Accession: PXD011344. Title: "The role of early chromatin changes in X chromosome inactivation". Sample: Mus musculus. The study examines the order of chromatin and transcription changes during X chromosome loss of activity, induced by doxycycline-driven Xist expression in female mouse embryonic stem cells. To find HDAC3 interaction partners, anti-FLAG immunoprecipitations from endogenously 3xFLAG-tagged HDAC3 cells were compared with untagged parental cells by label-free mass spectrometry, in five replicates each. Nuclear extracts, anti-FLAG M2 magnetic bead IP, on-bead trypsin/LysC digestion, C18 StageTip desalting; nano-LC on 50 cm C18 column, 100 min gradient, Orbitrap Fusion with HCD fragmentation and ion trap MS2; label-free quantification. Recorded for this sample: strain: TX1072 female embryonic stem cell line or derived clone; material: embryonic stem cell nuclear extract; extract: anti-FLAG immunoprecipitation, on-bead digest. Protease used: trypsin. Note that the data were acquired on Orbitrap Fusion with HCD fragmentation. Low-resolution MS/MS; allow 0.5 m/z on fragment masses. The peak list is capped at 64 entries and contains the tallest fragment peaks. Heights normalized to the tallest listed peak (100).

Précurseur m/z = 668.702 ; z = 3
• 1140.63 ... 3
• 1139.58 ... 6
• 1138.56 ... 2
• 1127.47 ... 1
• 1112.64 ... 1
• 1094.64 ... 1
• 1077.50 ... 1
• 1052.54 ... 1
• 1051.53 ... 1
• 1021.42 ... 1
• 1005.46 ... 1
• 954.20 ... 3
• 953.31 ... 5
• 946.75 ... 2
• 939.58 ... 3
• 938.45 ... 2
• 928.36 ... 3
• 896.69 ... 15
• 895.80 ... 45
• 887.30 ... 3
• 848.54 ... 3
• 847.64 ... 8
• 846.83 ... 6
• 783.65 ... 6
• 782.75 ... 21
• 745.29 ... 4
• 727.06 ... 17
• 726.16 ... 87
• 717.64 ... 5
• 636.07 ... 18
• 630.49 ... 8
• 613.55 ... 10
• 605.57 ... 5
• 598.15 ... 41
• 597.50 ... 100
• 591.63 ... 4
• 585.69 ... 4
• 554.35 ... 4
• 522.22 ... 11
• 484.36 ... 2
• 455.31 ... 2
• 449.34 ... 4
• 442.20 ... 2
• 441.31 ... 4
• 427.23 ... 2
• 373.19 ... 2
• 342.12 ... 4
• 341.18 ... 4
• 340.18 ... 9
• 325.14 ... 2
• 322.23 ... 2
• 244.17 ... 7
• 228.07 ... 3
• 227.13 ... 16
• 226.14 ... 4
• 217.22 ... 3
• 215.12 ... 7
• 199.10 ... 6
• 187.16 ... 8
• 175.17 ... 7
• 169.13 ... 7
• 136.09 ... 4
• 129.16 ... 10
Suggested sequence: VDPELPKPLRNDQEVVR
Assignment confidence: 0.99
Close rivals: none close
Calculated monoisotopic mass: 2003.0800 Da
Share of listed intensity explained: 55%
Backbone bonds with an ion: 7 of 16
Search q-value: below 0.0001
Annotated peaks:
175.17 y1
745.29 y6
613.55 y10^2
726.16 y12^2
782.75 y13^2
522.22 y13^3
895.80 y15^2
597.50 y15^3
953.31 y16^2
636.07 y16^3
215.12 b2
441.31 b4
554.35 b5